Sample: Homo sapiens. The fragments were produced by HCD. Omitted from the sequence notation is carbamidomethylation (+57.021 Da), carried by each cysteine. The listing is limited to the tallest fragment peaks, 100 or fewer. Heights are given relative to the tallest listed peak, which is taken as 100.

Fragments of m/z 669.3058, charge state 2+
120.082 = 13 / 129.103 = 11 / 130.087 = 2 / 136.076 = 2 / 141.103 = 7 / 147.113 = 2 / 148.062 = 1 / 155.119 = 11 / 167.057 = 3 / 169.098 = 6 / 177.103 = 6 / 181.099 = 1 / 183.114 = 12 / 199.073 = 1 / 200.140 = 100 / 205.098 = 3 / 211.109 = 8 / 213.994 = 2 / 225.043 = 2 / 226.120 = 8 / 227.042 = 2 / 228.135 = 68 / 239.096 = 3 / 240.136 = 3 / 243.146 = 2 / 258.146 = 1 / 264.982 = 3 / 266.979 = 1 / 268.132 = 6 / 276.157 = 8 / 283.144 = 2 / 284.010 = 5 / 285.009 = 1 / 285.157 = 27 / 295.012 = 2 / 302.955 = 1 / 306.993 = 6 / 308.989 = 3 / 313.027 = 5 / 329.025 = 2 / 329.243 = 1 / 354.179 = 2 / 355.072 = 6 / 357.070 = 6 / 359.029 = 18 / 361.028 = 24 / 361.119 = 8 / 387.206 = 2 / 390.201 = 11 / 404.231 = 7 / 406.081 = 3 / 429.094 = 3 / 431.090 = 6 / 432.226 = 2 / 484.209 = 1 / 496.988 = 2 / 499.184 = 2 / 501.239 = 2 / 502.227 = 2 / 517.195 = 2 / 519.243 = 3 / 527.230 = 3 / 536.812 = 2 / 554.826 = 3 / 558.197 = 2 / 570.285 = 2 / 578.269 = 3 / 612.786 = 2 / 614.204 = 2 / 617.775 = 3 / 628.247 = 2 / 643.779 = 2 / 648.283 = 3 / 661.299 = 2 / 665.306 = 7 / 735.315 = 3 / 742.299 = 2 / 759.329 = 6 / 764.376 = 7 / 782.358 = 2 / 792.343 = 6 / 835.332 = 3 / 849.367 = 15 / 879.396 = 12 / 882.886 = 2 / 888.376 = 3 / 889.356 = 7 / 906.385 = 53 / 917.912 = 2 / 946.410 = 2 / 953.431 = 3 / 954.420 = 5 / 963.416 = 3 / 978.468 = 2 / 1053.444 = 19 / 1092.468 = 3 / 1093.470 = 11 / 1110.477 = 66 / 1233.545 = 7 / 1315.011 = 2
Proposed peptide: NLGFGGGSEENKE (0.99)
Calculated monoisotopic mass: 1336.5895 Da
Mass error: +5.6 ppm
Intensity explained: 60%
Bonds covered: 11 of 12
Protein's organism: Homo sapiens
Neutral mass: 1336.597 Da
Stretches of unproven order: N1-L2
What each peak is: Imm-F (120.082), y1 (148.062), internal-GF-CO (177.103), a2 (200.140), internal-GF (205.098), b2-NH3 (211.109), b2 (228.135), internal-NK (243.146), y2-H2O (258.146), b3-NH3 (268.132), y2 (276.157), b3 (285.157), y3 (390.201), a4 (404.231), b4 (432.226), y4-H2O (501.239), y4 (519.243), y10 2+ (527.230), y5 (648.283), y6 (735.315), y7 (792.343), y8 (849.367), y9-H2O (888.376), y9-NH3 (889.356), y9 (906.385), y10 (1053.444), y11-H2O (1092.468), y11 (1110.477)